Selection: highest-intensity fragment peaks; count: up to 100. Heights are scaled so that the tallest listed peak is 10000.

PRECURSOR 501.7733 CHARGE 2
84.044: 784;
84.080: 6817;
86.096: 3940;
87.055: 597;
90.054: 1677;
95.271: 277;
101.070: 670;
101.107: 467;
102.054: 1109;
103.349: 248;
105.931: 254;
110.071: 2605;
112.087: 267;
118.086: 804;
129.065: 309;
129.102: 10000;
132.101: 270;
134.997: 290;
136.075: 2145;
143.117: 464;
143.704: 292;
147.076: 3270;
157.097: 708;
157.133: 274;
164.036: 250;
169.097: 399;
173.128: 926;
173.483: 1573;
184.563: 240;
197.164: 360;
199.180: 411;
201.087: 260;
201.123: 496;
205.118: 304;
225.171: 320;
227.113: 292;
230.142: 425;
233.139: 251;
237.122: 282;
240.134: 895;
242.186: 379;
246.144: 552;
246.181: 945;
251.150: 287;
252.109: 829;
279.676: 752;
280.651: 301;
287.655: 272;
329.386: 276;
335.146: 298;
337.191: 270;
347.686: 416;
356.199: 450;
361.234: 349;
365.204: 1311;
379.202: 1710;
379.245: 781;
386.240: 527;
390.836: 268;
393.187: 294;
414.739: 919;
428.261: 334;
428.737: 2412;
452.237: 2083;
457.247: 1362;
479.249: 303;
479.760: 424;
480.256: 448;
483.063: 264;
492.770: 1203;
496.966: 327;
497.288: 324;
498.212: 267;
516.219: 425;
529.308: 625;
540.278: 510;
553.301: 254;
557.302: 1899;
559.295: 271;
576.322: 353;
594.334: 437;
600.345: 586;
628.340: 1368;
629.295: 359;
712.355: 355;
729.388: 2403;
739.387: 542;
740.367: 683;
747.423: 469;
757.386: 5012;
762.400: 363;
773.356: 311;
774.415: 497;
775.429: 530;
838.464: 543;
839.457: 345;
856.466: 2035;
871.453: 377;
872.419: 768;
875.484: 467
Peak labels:
90.054 → y1
147.076 → y2
246.144 → y3
242.186 → b2
379.245 → b3
594.334 → b5
379.202 → b6²⁺
856.466 → b7
428.737 → b7²⁺
457.247 → b8²⁺
129.065 → y2-H2O
361.234 → b3-H2O
576.322 → b5-H2O
739.387 → b6-H2O
740.367 → b6-NH3
101.107 → a1
492.770 → prec-H2O²⁺
516.219 → internal HNTY
84.080 → immonium K-NH3
86.096 → immonium L/I
87.055 → immonium N
110.071 → immonium H
136.075 → immonium Y
Peptide call: KLHNTYVGA
Confidence in the match: secure, 99%
Formula: C45H71N13O13 | Theoretical neutral mass: 1001.5294 Da | Bonds covered: 6 of 8 | Species: Homo sapiens | Neutral mass: 1001.532 Da

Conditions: Organism: Homo sapiens. Conditions of this sample: run type: fraction series; strain: SK-N-MC expressing HLA-A*02:01; material: cells; health: Ewing sarcoma; treatment: interferon gamma; dose: 100 IU/mL; time: 24 h; extract: HLA class I peptides (bb7.2 immunoprecipitation); fraction: 1. No protease step here; the peptides were measured undigested. How were the spectra acquired? On Orbitrap Fusion, using HCD.